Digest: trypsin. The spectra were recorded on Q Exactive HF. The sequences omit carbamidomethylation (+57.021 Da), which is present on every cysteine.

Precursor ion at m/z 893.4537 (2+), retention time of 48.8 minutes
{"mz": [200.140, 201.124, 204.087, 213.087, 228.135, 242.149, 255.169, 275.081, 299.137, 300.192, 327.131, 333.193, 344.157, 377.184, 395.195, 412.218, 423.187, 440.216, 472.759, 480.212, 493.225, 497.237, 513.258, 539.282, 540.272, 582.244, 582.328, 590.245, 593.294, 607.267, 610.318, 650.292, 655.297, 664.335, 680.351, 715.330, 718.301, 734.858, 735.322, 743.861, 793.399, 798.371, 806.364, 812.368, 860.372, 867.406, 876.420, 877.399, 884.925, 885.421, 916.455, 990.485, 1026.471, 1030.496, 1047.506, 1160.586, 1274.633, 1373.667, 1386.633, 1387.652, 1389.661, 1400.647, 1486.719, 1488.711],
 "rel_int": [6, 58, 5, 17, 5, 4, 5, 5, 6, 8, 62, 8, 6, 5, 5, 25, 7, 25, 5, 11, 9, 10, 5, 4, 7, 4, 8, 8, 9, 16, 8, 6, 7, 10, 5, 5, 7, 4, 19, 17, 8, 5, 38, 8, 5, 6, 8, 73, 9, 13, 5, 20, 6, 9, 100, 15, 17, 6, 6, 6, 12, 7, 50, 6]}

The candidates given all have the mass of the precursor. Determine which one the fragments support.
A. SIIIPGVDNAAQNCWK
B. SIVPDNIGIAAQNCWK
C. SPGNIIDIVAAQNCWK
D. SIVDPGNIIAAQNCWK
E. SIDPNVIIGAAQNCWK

SIVPDNIGIAAQNCWK, labeled B. The b and y ions that match come to 8 for A, 16 for B, 7 for C, 13 for D and 10 for E.

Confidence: 99%
Identified fragments: 200.14 -> int(NI-CO), 201.12 -> b2, 213.09 -> int(PD), 228.14 -> int(NI), 242.15 -> int(GIA), 275.08 -> int(NC), 300.19 -> b3, 327.13 -> int(PDN), 333.19 -> y2, 440.22 -> int(PDNI), 493.23 -> y3, 497.24 -> int(PDNIG), 590.25 -> y4-NH3, 607.27 -> y4, 610.32 -> int(PDNIGI), 718.30 -> y5-NH3, 734.86 -> y13-H2O++, 735.32 -> y5, 743.86 -> y13++, 793.40 -> y14++, 806.36 -> y6, 860.37 -> y7-NH3, 877.40 -> y7, 990.49 -> y8, 1047.51 -> y9, 1160.59 -> y10, 1274.63 -> y11, 1389.66 -> y12, 1486.72 -> y13